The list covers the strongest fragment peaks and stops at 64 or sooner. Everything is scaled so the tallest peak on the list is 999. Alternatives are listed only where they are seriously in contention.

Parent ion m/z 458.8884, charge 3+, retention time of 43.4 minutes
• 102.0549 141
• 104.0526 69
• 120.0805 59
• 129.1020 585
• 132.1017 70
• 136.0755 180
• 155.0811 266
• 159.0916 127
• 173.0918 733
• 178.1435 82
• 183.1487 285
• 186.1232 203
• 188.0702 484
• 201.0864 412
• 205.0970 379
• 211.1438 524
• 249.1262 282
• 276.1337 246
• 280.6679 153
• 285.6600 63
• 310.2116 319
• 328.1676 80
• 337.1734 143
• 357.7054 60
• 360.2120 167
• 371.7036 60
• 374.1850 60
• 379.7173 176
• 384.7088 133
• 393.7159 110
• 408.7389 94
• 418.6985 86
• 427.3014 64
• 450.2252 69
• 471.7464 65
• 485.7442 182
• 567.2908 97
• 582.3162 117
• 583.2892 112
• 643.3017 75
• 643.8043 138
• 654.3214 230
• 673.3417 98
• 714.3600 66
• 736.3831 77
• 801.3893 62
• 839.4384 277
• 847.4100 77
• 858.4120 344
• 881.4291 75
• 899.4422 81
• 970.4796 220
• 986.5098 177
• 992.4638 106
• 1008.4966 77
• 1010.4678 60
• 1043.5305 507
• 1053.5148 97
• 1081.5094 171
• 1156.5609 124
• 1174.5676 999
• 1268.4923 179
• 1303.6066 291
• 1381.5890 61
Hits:
1. AEMGKGSFKYAW: near certain
Modified residues: none; Precursor error: -0.3 ppm; Explained intensity: 45%; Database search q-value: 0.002; Measured neutral mass: 1373.643 Da
Peak labels: 102.05 = immonium E, 104.05 = immonium M, 120.08 = immonium F, 136.08 = immonium Y, 159.09 = immonium W, 173.09 = a2, 186.12 = int. GK, 201.09 = b2, 205.10 = y1, 276.13 = y2, 374.19 = int. MGKG, 567.29 = y4, 643.30 = y11-H2O^2, 714.36 = y5, 801.39 = y6, 858.41 = y7, 986.51 = y8, 1043.53 = y9, 1081.51 = b10-H2O, 1156.56 = y10-H2O, 1174.57 = y10, 1303.61 = y11

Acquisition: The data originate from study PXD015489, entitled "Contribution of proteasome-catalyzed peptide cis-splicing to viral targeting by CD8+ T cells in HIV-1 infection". Sampled organism(s): Homo sapiens. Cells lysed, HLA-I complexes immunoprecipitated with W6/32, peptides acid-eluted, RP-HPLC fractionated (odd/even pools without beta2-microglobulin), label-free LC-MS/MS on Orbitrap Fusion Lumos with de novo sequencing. The samples were not digested with a protease. Data were collected on Orbitrap Fusion Lumos.